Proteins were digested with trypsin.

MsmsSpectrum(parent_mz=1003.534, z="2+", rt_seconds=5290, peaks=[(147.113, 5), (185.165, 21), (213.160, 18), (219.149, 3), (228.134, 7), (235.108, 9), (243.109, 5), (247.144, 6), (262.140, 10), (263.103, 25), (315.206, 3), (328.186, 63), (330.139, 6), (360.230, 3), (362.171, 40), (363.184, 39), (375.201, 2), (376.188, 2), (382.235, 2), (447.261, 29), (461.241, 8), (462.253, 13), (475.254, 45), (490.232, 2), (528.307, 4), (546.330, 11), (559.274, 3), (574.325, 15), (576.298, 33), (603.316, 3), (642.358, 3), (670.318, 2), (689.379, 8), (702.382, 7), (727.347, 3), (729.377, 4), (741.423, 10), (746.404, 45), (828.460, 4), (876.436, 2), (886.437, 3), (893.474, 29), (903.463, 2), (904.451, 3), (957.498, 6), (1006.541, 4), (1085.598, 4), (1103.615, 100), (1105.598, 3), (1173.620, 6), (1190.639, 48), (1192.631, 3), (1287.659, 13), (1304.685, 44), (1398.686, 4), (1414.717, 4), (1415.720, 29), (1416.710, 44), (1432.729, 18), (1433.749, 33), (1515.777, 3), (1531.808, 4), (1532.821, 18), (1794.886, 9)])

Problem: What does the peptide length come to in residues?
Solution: A total of 18 residues.

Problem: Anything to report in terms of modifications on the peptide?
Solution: No, none.

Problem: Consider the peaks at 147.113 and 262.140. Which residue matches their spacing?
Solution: The gap equals 115.027 and corresponds to aspartate (D), which has a residue mass of 115.027.

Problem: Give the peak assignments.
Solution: y1 (147.113); y2 (262.140); y3 (363.184); y4 (462.253); y5 (576.298); y6 (689.379); y7 (746.404); y8 (893.474); y10 (1103.615); y11 (1190.639); y12 (1304.685); y13 (1432.729); y14 (1531.808); b2 (213.160); b3 (328.186); b4 (475.254); b5 (574.325); b6 (702.382); b8 (903.463); y5-NH3 (559.274); y7-NH3 (729.377); y8-NH3 (876.436); y10-H2O (1085.598); y11-NH3 (1173.620); y12-NH3 (1287.659); y13-H2O (1414.717); y13-NH3 (1415.720); b8-NH3 (886.437); a2 (185.165); a4 (447.261); a5 (546.330); internal FV-CO (219.149); internal VQ (228.134); internal DF-CO (235.108); internal QN (243.109); internal FV (247.144); internal DF (263.103); internal QNS (330.139); internal VDF (362.171); internal FVQ (375.201); internal VDFV (461.241); internal DFVQ (490.232); internal PLFGLN (642.358)

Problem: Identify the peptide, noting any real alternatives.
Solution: {"LVDFVQNSPLFGLNVTDK": "confident"}

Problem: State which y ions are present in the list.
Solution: y1, y2, y3, y4, y5, y6, y7, y8, y10, y11, y12, y13 and y14.